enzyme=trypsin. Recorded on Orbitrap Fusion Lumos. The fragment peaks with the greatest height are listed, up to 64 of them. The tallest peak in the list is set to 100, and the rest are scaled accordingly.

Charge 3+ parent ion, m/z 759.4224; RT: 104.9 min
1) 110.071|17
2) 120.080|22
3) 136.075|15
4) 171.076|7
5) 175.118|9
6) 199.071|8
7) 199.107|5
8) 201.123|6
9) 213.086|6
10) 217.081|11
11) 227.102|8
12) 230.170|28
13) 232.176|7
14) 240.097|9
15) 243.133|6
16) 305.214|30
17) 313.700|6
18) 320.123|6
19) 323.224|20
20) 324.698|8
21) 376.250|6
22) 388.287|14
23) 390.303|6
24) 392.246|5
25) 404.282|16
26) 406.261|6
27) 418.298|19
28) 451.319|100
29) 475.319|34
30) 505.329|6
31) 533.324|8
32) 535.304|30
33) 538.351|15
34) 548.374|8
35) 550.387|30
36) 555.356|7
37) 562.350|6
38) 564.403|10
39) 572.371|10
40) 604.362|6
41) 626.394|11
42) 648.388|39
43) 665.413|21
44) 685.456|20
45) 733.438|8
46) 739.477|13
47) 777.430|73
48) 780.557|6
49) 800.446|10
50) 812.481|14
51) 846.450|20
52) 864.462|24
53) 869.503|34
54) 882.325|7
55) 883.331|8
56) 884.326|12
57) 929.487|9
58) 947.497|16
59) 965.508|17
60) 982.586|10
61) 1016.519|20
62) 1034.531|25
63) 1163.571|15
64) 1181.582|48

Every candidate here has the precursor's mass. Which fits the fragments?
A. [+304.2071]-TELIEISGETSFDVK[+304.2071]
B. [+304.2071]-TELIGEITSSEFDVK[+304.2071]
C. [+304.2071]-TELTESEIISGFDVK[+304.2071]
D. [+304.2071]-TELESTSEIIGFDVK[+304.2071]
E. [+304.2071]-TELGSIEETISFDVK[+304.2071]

[+304.2071]-TELESTSEIIGFDVK[+304.2071], labeled D.

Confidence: near certain
Fragment assignments: y1+ = 451.32, b4+ = 777.43, b8+ = 1181.58, b3+ = 648.39, y5+ = 869.50, b2+ = 535.30, y2+ = 550.39, whole tag = 305.21, b7-H2O+ = 1034.53, b5+ = 864.46, imm. F = 120.08, y3+ = 665.41, b5-H2O+ = 846.45, b6+ = 965.51, b6-H2O+ = 947.50, b8-H2O+ = 1163.57, y4+ = 812.48, internal ES = 217.08, y6+ = 982.59, internal ES-H2O = 199.07, y3-NH3++ = 324.70, b1+ = 406.26, internal EL = 243.13, internal GFD = 320.12